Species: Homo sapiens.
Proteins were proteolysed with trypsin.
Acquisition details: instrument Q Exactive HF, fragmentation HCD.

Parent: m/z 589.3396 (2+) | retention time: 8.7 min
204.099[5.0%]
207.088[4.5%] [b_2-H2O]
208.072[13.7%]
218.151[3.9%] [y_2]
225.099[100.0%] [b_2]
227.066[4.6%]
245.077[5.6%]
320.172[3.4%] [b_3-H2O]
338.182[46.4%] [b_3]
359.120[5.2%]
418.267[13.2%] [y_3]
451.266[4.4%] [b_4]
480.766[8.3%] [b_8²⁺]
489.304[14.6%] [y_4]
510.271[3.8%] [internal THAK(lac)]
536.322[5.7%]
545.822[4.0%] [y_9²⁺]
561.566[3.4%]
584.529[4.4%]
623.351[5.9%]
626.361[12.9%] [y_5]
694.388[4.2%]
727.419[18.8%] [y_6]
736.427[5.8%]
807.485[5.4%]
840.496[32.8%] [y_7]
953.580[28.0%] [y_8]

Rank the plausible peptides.
- SHILTHAK(lac)AK, probability 0.90

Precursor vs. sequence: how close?
By calculation the m/z is 589.3380, which means an error of +2.7 ppm.

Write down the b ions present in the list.
b2, b3, b4 and b8.

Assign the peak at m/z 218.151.
The identity of the m/z 218.151 peak is y_2: the last 2 residues (AK), charge 1+.